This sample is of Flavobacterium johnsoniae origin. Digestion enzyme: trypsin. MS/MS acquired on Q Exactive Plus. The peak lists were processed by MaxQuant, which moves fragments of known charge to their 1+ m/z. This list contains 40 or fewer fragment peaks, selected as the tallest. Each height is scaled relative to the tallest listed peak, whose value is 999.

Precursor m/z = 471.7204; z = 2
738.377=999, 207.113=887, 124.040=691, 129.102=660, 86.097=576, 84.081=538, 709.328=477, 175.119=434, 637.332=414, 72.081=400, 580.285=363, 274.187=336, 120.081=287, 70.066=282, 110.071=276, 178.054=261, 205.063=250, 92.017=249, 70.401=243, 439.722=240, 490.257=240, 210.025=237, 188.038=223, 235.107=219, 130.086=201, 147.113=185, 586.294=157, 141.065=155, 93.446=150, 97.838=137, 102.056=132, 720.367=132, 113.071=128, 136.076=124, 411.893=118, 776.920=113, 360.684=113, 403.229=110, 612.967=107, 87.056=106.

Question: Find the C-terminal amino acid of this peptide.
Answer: Arginine, i.e. R.

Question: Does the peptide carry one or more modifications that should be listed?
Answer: Yes, oxidation on M2.

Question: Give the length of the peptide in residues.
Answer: A total of 8 residues.

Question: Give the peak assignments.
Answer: 175.12 y1+ +R, 274.19 y2+ +V, 403.23 y3+ +E, 490.26 y4+ +S, 637.33 y5+ +F, 738.38 y6+ +T, 205.06 b2+ +GM[+15.9949], 720.37 y6-H2O+, 360.68 y6-H2O++, 141.07 b2-CH4SO+, 439.72 precursor-CH4SO++, 72.08 Imm-V, 102.06 Imm-E, 120.08 Imm-F

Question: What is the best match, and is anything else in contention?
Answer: GM[+15.9949]TFSEVR (confidence 0.99)